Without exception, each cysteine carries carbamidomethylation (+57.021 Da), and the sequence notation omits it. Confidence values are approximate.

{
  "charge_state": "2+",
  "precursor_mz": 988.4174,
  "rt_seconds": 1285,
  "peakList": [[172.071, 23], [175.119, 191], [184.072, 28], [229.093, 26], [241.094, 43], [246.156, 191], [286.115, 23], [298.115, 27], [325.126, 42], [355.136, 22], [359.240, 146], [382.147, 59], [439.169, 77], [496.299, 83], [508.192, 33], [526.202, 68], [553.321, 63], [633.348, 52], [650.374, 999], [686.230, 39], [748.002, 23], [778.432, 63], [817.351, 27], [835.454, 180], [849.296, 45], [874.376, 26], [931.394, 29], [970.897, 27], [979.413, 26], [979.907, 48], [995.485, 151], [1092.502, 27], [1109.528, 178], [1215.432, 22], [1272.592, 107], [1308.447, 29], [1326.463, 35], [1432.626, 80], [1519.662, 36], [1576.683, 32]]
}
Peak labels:
b3 172.071
y1 175.119
b4 229.093
y2 246.156
b5 286.115
b6-H2O 325.126
y3 359.240
b7-H2O 382.147
b8-H2O 439.169
y4 496.299
b9-H2O 526.202
y5 553.321
y6-NH3 633.348
y6 650.374
b10-H2O 686.230
y7 778.432
y15++ 817.351
y8 835.454
b11-H2O 849.296
y17++ 874.376
y19++ 931.394
precursor-H2O++ 979.413
precursor-NH3++ 979.907
y9 995.485
y10-NH3 1092.502
y10 1109.528
y11 1272.592
b15-H2O 1308.447
b15 1326.463
y12 1432.626
y13 1519.662
y14 1576.683
Best hit: GGGGGGGGSCYNCGQPGHLAR
Confidence: secure
Mods: only the fixed ones; Molecular formula: C77H118N30O28S2; Precursor mass error: +1.5 ppm; Backbone bonds with an ion: 19 of 20; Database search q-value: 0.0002; Order not fixed by the main ion series: none

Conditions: Sample organism: Macrostomum lignano. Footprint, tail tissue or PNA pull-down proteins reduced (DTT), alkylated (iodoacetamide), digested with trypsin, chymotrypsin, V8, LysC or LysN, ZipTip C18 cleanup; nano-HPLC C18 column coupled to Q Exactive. Conditions of this sample: strain: DV1; material: tail tissue; extract: deglycosylated. The sample was digested using trypsin. The fragmentation method was HCD, and the measurements were made on Q Exactive.